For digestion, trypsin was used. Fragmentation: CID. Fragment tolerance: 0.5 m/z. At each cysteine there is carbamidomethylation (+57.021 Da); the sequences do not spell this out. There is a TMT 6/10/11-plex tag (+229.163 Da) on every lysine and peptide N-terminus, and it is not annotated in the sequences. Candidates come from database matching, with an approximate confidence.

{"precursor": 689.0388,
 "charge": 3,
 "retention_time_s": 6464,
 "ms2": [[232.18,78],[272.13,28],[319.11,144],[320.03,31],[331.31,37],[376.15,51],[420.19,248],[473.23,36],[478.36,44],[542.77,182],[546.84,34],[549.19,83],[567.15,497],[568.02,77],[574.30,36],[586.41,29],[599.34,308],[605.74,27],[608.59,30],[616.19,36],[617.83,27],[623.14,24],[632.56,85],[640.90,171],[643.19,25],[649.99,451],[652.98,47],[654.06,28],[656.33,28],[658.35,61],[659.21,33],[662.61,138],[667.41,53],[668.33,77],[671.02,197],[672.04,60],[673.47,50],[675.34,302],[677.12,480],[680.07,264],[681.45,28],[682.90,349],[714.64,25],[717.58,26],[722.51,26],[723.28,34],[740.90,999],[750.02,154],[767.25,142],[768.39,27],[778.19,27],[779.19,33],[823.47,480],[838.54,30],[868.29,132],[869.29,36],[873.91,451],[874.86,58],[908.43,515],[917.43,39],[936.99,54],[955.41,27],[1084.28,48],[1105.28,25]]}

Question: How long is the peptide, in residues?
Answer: Its length is 17 residues.

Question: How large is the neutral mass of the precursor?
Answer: 2064.095 Da, i.e. (m/z − 1.00728) × 3.

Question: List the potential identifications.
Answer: TPTSPLEELTSLFTSGR, confident, 99%

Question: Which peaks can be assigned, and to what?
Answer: 232.18 [y2] | 319.11 [y3] | 420.19 [y4] | 542.77 [b8++] | 549.19 [y5-H2O] | 567.15 [y5] | 568.02 [y5 isotope] | 599.34 [b9++] | 616.19 [b4] | 640.90 [b10-H2O++] | 649.99 [b10++] | 677.12 [y12++] | 680.07 [y6] | 682.90 [prec-H2O+++] | 740.90 [b12-H2O++] | 750.02 [b12++] | 767.25 [y7] | 768.39 [y7 isotope] | 823.47 [b13++] | 868.29 [y8] | 869.29 [y8 isotope] | 873.91 [b14++] | 908.43 [b15-H2O++] | 917.43 [b15++] | 955.41 [b7]